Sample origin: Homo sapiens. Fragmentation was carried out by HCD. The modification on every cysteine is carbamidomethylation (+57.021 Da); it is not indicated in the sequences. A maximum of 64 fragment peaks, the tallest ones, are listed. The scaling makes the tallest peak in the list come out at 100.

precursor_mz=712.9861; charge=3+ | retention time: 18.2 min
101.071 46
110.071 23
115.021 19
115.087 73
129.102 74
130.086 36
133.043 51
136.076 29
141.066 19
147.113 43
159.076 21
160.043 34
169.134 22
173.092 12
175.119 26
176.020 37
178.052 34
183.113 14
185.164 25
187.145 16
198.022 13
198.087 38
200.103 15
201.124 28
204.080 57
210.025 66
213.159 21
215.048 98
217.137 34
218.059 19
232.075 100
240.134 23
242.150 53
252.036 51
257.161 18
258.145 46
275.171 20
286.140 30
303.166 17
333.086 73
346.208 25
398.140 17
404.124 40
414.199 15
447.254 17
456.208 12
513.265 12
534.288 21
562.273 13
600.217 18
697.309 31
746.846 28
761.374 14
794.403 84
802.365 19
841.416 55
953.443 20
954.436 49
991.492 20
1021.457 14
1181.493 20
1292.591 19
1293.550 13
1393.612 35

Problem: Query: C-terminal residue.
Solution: K (lysine).

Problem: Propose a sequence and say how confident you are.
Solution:
1) ACGDLQVTGSGHCPYSTAQK | almost certain

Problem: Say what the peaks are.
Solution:
ion	m/z
Imm-Q	101.071
Imm-H	110.071
y1-H2O	129.102
y1-NH3	130.086
Imm-C(cam)	133.043
Imm-Y	136.076
y1	147.113
a2	204.080
b2	232.075
y2-H2O	257.161
y2-NH3	258.145
y2	275.171
GDL internal	286.140
CGD internal	333.086
y3	346.208
b4	404.124
GDLQ internal	414.199
y4	447.254
y5	534.288
y13^2+	697.309
y14^2+	746.846
y7	794.403
y15-NH3^2+	802.365
y18^2+	953.443
y8	954.436
y13	1393.612

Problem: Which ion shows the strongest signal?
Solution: At m/z 232.075: b2, corresponding to the first 2 residues (AC), charge 1+.

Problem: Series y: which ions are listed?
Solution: y1, y2, y3, y4, y5, y7, y8, y13, y14 and y18.